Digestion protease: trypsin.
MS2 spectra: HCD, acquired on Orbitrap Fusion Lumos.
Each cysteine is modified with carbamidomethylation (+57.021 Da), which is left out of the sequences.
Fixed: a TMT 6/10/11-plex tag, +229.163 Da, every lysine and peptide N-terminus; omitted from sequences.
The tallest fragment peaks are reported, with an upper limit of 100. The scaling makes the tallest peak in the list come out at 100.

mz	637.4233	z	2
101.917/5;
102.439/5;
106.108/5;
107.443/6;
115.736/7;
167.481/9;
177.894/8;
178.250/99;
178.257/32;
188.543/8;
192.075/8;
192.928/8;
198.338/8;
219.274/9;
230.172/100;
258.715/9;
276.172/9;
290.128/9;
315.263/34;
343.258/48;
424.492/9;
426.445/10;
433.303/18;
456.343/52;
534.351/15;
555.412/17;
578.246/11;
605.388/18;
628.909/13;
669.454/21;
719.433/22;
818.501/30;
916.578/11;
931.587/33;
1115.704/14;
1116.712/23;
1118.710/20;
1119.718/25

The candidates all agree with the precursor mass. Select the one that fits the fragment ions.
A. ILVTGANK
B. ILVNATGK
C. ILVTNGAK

Option B, ILVNATGK.

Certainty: confident
Fragment ions: {"230.172": "tag ion", "456.343": "b(2)", "343.258": "b(1)", "315.263": "a(1)", "931.587": "y(7)", "818.501": "y(6)", "719.433": "y(5)", "669.454": "b(4)", "605.388": "y(4)", "433.303": "y(2)", "555.412": "b(3)", "534.351": "y(3)", "628.909": "precursor-NH3 2+"}